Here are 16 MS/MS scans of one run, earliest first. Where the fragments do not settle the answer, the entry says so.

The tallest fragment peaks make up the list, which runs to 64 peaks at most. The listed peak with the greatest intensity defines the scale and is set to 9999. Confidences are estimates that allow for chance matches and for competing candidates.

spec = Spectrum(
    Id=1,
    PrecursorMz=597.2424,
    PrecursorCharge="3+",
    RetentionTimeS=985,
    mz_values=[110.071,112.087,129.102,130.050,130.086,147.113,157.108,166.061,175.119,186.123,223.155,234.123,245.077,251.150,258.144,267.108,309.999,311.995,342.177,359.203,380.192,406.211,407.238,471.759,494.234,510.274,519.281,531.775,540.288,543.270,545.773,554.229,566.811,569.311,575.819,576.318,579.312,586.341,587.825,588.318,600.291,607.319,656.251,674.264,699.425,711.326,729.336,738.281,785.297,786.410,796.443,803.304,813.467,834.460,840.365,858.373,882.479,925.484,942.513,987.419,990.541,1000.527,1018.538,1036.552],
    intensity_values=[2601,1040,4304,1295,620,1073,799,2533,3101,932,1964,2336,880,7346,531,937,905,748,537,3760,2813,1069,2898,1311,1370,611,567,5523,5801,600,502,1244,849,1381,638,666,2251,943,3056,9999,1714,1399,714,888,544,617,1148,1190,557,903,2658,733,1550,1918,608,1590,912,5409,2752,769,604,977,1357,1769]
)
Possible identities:
1) EGKDEDEEEEGHMQK [0.90]
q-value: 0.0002; Neutral mass: 1788.705 Da
Annotated peaks: 147.113 y1, 406.211 y3, 543.270 y4, 600.291 y5, 729.336 y6, 858.373 y7, 987.419 y8, 738.281 y12^2, 554.229 y14^3, 674.264 b6, 803.304 b7, 129.102 y1-18, 130.086 y1-17, 258.144 y2-17, 711.326 y6-18, 840.365 y7-18, 656.251 b6-18, 785.297 b7-18, 110.071 immonium H

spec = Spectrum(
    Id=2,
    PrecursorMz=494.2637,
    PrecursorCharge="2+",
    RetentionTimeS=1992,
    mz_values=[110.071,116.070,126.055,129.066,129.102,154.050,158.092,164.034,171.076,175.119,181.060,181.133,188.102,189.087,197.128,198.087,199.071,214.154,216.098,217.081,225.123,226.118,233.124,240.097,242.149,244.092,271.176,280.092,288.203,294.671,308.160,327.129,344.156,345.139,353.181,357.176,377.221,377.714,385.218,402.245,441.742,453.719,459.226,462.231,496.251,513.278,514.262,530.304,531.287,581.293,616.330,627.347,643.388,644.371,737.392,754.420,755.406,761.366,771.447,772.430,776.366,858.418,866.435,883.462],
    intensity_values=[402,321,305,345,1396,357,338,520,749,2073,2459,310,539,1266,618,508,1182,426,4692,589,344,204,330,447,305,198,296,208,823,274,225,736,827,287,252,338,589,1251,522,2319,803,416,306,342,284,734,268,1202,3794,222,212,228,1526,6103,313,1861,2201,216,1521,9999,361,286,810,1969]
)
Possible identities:
1) SQQLQ(+0.98)NLR [0.98]
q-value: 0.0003; Neutral mass: 986.513 Da
Annotated peaks: 175.119 y1, 288.203 y2, 402.245 y3, 531.287 y4, 644.371 y5, 772.430 y6, 216.098 b2, 344.156 b3, 158.092 y1-17, 271.176 y2-17, 385.218 y3-17, 513.278 y4-18, 514.262 y4-17, 627.347 y5-17, 755.406 y6-17, 883.462 y7-17, 198.087 b2-18, 199.071 b2-17, 327.129 b3-17, 188.102 a2, 214.154 int. QL-28, 242.149 int. QL, 244.092 int. Q(+0.98)N, 357.176 int. LQ(+0.98)N

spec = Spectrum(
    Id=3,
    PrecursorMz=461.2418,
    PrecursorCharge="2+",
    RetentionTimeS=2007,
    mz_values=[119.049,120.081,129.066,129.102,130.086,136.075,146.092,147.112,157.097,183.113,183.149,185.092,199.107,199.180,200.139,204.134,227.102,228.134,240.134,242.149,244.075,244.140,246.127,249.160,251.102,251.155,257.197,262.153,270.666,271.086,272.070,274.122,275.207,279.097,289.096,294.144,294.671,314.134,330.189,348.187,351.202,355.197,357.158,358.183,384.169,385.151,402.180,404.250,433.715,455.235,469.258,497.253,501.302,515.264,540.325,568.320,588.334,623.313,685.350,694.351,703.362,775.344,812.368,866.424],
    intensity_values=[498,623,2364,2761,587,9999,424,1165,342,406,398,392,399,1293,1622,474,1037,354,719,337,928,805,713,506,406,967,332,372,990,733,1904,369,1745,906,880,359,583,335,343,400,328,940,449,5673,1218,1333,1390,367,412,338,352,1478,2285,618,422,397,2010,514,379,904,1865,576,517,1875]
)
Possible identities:
1) NLAFQNSK [0.60]
Neutral mass: 920.469 Da
Annotated peaks: 147.112 y1, 348.187 y3, 623.313 y5, 694.351 y6, 228.134 b2, 129.102 y1-18, 130.086 y1-17, 200.139 a2, 120.081 immonium F

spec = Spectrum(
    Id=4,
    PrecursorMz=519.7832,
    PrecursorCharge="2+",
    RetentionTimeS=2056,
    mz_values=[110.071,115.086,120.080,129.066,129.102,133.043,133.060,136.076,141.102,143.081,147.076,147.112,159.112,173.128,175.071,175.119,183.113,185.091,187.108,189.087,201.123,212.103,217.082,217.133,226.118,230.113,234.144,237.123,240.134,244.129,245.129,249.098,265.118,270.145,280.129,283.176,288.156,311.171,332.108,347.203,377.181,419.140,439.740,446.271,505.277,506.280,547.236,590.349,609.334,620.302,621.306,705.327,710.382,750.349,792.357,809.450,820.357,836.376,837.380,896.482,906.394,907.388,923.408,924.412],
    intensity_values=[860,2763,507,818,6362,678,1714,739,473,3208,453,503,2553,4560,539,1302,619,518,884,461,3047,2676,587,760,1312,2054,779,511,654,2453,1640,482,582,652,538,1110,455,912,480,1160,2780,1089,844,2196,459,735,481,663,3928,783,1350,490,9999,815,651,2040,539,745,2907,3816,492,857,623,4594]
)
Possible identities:
1) AASVTYVATR [0.99]
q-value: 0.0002; Neutral mass: 1037.552 Da
Annotated peaks: 175.119 y1, 347.203 y3, 446.271 y4, 609.334 y5, 710.382 y6, 809.450 y7, 896.482 y8, 143.081 b2, 230.113 b3, 439.740 y8-18^2, 212.103 b3-18, 311.171 b4-18, 115.086 a2, 270.145 int. SVT-18, 288.156 int. SVT, 136.076 immonium Y

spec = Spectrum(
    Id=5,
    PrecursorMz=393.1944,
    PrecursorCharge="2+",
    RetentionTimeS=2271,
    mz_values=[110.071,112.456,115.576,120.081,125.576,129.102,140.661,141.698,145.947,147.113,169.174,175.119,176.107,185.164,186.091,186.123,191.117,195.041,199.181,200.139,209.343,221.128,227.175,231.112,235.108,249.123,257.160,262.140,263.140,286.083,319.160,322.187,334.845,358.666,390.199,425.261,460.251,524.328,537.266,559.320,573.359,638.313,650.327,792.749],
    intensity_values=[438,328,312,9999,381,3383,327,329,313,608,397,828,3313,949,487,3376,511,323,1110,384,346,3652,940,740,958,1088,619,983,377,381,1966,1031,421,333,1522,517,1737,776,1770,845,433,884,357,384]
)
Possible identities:
1) FTFAGKD [0.99]
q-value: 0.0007; Neutral mass: 784.374 Da
Annotated peaks: 262.140 y2, 319.160 y3, 390.199 y4, 537.266 y5, 638.313 y6, 249.123 b2, 231.112 b2-18, 221.128 a2, 186.123 int. GK, 257.160 int. AGK, 120.081 immonium F

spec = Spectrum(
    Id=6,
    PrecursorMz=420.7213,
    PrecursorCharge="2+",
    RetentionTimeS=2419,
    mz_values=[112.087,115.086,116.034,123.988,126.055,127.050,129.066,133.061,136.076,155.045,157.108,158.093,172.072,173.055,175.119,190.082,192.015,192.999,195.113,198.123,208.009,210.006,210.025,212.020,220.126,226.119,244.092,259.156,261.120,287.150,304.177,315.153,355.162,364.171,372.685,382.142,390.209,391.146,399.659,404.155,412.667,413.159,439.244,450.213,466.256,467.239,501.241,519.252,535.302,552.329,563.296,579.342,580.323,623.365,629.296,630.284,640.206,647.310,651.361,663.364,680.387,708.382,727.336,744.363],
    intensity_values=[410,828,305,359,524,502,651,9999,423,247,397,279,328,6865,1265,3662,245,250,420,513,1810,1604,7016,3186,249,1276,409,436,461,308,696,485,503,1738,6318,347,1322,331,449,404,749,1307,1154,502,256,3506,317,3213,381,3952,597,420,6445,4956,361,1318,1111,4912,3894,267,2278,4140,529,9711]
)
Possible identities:
1) RFYLAGN [0.98]
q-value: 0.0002; Neutral mass: 839.428 Da
Annotated peaks: 133.061 y1, 190.082 y2, 261.120 y3, 304.177 b2, 467.239 b3, 580.323 b4, 651.361 b5, 708.382 b6, 116.034 y1-17, 172.072 y2-18, 173.055 y2-17, 244.092 y3-17, 287.150 b2-17, 450.213 b3-17, 563.296 b4-17, 439.244 a3, 552.329 a4, 623.365 a5, 680.387 a6, 112.087 immonium R-17, 136.076 immonium Y

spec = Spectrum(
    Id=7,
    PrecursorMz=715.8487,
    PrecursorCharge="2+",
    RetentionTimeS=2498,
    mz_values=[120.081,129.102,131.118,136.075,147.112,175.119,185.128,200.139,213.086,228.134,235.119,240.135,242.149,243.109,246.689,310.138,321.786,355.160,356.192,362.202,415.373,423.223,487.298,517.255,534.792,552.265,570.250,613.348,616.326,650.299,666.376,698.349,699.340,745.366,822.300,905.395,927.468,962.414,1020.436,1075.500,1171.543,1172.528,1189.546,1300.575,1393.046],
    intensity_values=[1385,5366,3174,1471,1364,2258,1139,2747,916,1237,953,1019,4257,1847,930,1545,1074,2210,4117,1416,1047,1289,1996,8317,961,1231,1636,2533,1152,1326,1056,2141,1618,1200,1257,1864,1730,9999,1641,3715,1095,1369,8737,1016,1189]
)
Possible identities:
1) IQNLGC(+57.02)EVPMNR [0.99]
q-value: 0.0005; Neutral mass: 1429.683 Da
Annotated peaks: 175.119 y1, 517.255 y4, 616.326 y5, 745.366 y6, 905.395 y7, 962.414 y8, 1075.500 y9, 1189.546 y10, 242.149 b2, 356.192 b3, 1171.543 y10-18, 1172.528 y10-17, 1300.575 y11-17, 650.299 y11-18^2, 200.139 int. NL-28, 228.134 int. NL, 243.109 int. QN

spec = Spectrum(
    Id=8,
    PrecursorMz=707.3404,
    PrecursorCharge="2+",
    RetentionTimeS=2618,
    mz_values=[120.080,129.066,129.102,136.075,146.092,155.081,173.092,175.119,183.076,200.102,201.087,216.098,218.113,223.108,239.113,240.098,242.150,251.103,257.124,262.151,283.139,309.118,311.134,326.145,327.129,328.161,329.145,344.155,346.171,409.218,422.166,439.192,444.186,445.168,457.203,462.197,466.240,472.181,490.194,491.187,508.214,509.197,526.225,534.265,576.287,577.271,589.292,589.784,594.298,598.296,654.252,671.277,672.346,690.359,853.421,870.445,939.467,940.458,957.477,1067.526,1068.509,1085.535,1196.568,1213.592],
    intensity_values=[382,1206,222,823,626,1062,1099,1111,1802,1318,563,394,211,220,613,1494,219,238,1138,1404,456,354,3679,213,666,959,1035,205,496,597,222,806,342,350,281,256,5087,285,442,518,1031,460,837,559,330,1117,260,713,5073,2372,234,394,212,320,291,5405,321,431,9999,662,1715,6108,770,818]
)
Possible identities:
1) EAQQSYLQGFSR [0.99]
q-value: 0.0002; Neutral mass: 1412.666 Da
Annotated peaks: 175.119 y1, 262.151 y2, 409.218 y3, 466.240 y4, 594.298 y5, 870.445 y7, 957.477 y8, 1085.535 y9, 1213.592 y10, 201.087 b2, 329.145 b3, 457.203 b4, 576.287 y5-18, 577.271 y5-17, 690.359 y6-17, 853.421 y7-17, 939.467 y8-18, 940.458 y8-17, 1067.526 y9-18, 1068.509 y9-17, 534.265 y9-18^2, 1196.568 y10-17, 598.296 y10-18^2, 183.076 b2-18, 311.134 b3-18, 439.192 b4-18, 526.225 b5-18, 173.092 a2, 200.102 int. AQ, 216.098 int. QS, 223.108 int. SY-28, 242.150 int. LQ, 251.103 int. SY, 257.124 int. QQ, 326.145 int. QQS-18, 328.161 int. AQQ, 344.155 int. QQS, 120.080 immonium F, 136.075 immonium Y

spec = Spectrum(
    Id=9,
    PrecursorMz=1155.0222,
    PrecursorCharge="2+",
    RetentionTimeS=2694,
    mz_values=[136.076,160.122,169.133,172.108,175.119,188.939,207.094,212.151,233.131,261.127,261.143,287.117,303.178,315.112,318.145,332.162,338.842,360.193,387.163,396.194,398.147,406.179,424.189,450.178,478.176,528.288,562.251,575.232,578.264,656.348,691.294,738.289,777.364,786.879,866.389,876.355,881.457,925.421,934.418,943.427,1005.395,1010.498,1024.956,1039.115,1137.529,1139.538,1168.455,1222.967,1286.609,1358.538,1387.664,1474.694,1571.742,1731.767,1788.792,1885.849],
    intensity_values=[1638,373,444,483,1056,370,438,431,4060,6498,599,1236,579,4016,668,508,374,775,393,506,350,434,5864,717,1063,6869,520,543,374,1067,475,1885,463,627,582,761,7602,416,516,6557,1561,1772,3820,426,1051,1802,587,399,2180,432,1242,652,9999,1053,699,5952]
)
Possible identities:
1) M(+15.99)IYPGC(+57.02)PSTFEEPQQPQQR [0.99]
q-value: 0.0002; Neutral mass: 2308.030 Da
Annotated peaks: 175.119 y1, 303.178 y2, 528.288 y4, 656.348 y5, 881.457 y7, 1010.498 y8, 1139.538 y9, 1286.609 y10, 1387.664 y11, 1474.694 y12, 1571.742 y13, 1731.767 y14, 866.389 y14^2, 1788.792 y15, 1885.849 y16, 943.427 y16^2, 1024.956 y17^2, 261.127 b2, 424.189 b3, 578.264 b5, 738.289 b6, 777.364 y13-18^2, 934.418 y16-18^2, 360.193 b3-64, 406.179 b3-18, 233.131 a2, 396.194 a3, 315.112 int. PGC(+57.02), 318.145 int. YPG, 478.176 int. YPGC(+57.02), 562.251 int. PSTFE, 691.294 int. PSTFEE, 136.076 immonium Y

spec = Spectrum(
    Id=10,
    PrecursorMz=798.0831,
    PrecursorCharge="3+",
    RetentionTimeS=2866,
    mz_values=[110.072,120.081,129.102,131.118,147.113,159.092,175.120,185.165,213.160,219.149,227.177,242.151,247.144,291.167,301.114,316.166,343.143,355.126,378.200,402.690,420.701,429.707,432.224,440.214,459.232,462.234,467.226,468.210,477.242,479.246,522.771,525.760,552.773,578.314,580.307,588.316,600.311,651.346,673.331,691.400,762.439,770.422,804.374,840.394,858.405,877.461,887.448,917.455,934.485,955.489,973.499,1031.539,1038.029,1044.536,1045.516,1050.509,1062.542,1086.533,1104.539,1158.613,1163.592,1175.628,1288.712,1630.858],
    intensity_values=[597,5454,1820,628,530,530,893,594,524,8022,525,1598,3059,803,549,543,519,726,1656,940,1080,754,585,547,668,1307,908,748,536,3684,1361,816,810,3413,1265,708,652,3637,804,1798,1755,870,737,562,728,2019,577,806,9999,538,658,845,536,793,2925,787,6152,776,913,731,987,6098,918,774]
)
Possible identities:
1) FVPK(+162.05)QPNMILQGDAIVTSSGK [0.90]
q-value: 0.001; Neutral mass: 2391.227 Da
Annotated peaks: 147.113 y1, 291.167 y3, 378.200 y4, 479.246 y5, 578.314 y6, 691.400 y7, 762.439 y8, 877.461 y9, 934.485 y10, 1062.542 y11, 1175.628 y12, 588.316 y12^2, 1288.712 y13, 1630.858 y16, 247.144 b2, 973.499 b7, 1104.539 b8, 552.773 b8^2, 129.102 y1-18, 917.455 y10-17, 459.232 y10-17^2, 1044.536 y11-18, 1045.516 y11-17, 522.771 y11-18^2, 955.489 b7-18, 1086.533 b8-18, 600.311 b9-18^2, 219.149 a2, 185.165 int. IV-28, 213.160 int. IV, 227.177 int. IL, 242.151 int. LQ, 301.114 int. QGD, 343.143 int. PNM, 858.405 int. PK(+162.05)QPNM, 120.081 immonium F

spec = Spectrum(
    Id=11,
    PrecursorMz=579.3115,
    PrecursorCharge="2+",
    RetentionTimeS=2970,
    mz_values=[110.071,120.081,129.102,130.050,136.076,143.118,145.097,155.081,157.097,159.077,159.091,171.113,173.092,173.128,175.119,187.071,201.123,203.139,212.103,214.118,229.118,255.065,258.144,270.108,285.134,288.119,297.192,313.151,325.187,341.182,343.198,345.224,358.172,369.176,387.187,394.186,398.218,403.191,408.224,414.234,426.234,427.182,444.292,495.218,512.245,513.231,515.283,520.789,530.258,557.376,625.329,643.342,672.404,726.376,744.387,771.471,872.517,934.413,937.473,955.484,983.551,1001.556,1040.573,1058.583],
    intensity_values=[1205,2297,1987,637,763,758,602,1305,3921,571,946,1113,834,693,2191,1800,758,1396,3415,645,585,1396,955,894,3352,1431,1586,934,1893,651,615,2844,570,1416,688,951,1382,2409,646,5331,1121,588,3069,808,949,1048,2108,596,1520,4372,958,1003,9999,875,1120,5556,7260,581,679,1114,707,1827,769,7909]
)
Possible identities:
1) ATGSNVITPGGLA [0.90]
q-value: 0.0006; Neutral mass: 1156.608 Da
Annotated peaks: 203.139 y2, 414.234 y5, 515.283 y6, 173.092 b2, 530.258 b6, 643.342 b7, 744.387 b8, 955.484 b11, 155.081 b2-18, 212.103 b3-18, 512.245 b6-18, 513.231 b6-17, 625.329 b7-18, 726.376 b8-18, 937.473 b11-18, 145.097 a2, 313.151 int. TPGG, 325.187 int. PGGL, 358.172 int. GSNV

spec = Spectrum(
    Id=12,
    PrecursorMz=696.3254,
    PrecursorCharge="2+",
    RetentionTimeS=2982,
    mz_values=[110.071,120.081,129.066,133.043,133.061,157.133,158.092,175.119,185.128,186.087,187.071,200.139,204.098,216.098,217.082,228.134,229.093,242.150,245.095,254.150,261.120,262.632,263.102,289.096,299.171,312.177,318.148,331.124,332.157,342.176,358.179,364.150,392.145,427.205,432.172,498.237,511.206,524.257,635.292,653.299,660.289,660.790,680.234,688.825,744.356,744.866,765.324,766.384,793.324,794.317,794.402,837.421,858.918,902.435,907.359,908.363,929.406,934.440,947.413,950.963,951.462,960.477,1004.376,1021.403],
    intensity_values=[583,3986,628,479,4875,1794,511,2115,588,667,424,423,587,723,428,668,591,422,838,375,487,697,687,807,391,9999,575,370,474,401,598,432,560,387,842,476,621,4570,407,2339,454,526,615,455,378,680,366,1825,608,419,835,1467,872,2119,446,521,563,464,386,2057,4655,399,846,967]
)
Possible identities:
1) TNDTPM(+15.99)IGTLAGAN [0.95]
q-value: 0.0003; Neutral mass: 1390.636 Da
Annotated peaks: 133.061 y1, 204.098 y2, 261.120 y3, 332.157 y4, 960.477 y10, 216.098 b2, 331.124 b3, 432.172 b4, 947.413 b9, 186.087 y2-18, 187.071 y2-17, 929.406 b9-18

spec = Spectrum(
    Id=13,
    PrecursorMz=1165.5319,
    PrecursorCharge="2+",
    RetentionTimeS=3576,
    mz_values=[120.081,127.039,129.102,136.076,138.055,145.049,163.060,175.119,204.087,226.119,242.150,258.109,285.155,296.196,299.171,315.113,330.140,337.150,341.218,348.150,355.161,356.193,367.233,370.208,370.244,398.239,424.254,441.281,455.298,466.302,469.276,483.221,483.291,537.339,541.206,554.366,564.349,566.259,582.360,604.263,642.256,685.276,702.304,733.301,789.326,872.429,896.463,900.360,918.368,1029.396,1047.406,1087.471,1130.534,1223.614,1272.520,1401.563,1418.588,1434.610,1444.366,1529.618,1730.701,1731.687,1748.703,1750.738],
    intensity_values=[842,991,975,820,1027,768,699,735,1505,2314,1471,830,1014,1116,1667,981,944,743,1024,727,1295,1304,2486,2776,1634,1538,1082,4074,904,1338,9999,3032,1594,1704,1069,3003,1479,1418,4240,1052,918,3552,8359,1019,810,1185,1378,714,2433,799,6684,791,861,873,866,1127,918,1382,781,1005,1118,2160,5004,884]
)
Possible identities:
1) GALGVAIPGC(+57.02)PETFEEPQEQSN [0.90]
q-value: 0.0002; Neutral mass: 2329.049 Da
Annotated peaks: 348.150 y3, 702.304 y6, 1434.610 y12, 1748.703 y15, 242.150 b3, 299.171 b4, 398.239 b5, 469.276 b6, 582.360 b7, 896.463 b10, 1223.614 b13, 330.140 y3-18, 685.276 y6-17, 1730.701 y15-18, 1731.687 y15-17, 564.349 b7-18, 370.244 a5, 441.281 a6, 554.366 a7, 226.119 int. PQ, 258.109 int. QE, 315.113 int. PGC(+57.02), 337.150 int. EPQ-18, 341.218 int. ALGV, 355.161 int. EPQ, 483.221 int. PQEQ, 541.206 int. PGC(+57.02)PE, 604.263 int. PETFE, 642.256 int. PGC(+57.02)PET, 733.301 int. PETFEE, 120.081 immonium F

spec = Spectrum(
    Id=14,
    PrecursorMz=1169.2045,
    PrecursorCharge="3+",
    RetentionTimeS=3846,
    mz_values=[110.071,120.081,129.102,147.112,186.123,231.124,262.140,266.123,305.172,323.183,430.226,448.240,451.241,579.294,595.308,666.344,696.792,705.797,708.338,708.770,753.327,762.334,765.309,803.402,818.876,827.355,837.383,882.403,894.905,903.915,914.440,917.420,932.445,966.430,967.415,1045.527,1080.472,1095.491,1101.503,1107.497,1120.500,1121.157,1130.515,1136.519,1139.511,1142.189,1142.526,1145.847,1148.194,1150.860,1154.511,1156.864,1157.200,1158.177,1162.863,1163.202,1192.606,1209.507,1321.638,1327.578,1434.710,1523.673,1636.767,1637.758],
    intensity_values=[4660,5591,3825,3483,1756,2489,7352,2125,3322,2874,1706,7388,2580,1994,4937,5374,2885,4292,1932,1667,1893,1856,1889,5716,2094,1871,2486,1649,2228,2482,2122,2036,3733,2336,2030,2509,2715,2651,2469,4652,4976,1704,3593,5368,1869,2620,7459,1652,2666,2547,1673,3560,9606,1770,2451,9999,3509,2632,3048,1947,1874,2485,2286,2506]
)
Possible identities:
1) SGMTPASFEGC(+57.02)YLTFNDGKPFLSC(+57.02)ELFDSVK with an M+1 precursor [0.25]
2) TENLIEDHGEDNFAIVFAAM(+15.99)GVNMETAQFFK with an M+1 precursor [0.10]
3) TENLIEDHGEDNFAIVFAAMGVNM(+15.99)ETAQFFK with an M+1 precursor [0.10]
Neutral mass: 3504.592 Da (M+1 peak)
Annotated peaks, taking the likeliest candidate: 147.112 y1, 448.240 y4, 595.308 y5, 1154.511 b21^2, 129.102 y1-18, 430.226 y4-18, 1162.863 p-18^3, 1163.202 p-17^3, 120.081 immonium F

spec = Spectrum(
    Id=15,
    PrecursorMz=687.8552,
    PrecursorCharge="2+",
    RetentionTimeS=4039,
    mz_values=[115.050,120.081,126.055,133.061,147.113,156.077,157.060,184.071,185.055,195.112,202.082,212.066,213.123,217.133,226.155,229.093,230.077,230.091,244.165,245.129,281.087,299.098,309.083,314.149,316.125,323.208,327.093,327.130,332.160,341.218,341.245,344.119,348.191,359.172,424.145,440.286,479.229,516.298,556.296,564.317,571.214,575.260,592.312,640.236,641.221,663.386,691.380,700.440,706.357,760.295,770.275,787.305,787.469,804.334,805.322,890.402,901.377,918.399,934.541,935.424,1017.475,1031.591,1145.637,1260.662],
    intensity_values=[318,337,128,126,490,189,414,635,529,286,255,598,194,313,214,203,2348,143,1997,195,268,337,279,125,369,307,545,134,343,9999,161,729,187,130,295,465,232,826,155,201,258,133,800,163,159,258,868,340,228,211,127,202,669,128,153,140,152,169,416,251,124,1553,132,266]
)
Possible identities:
1) NN(+0.98)NPFSFLVPPK [0.98]
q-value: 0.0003; Neutral mass: 1373.696 Da
Annotated peaks: 147.113 y1, 244.165 y2, 341.218 y3, 440.286 y4, 700.440 y6, 787.469 y7, 934.541 y8, 1031.591 y9, 516.298 y9^2, 1145.637 y10, 1260.662 y11, 230.077 b2, 344.119 b3, 935.424 b8, 226.155 y2-18, 323.208 y3-18, 564.317 y10-18^2, 212.066 b2-18, 327.093 b3-17, 424.145 b4-17, 571.214 b5-17, 804.334 b7-18, 918.399 b8-17, 1017.475 b9-17, 202.082 a2, 316.125 a3, 195.112 int. PP, 217.133 int. PF-28, 245.129 int. PF, 314.149 int. PFS-18, 327.130 int. N(+0.98)NP, 332.160 int. PFS, 348.191 int. SFL, 359.172 int. NPF, 479.229 int. PFSF, 592.312 int. PFSFL, 691.380 int. PFSFLV, 120.081 immonium F

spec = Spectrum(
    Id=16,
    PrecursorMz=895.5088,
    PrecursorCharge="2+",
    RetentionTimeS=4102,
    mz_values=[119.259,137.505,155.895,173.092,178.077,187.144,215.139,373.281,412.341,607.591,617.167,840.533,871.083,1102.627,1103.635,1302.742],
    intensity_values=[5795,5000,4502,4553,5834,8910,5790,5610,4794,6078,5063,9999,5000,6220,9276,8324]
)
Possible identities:
1) ITTATSLDFPALWLLK [0.90]
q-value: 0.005; Neutral mass: 1789.003 Da
Annotated peaks: 373.281 y3, 840.533 y7, 1102.627 y9, 1302.742 y11, 215.139 b2, 187.144 a2, 173.092 int. TA

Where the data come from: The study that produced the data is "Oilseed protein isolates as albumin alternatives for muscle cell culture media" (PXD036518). Alkaline extraction (pH 12.5), acid precipitation (pH 4.5), resolubilization at pH 7.2, 3 kDa ultrafiltration; DTT/IAA, S-trap trypsin digestion; nanoLC C18 100-min gradient, Orbitrap Exploris 480 DDA. Conditions of this sample: organism: Glycine max; material: soybean protein isolate; extract: alkaline extraction, acid precipitation, soluble at pH 7.2, ultrafiltration 3 kDa. Enzymatic digestion was performed using trypsin. Which instrument and fragmentation? Orbitrap Exploris 480 and HCD.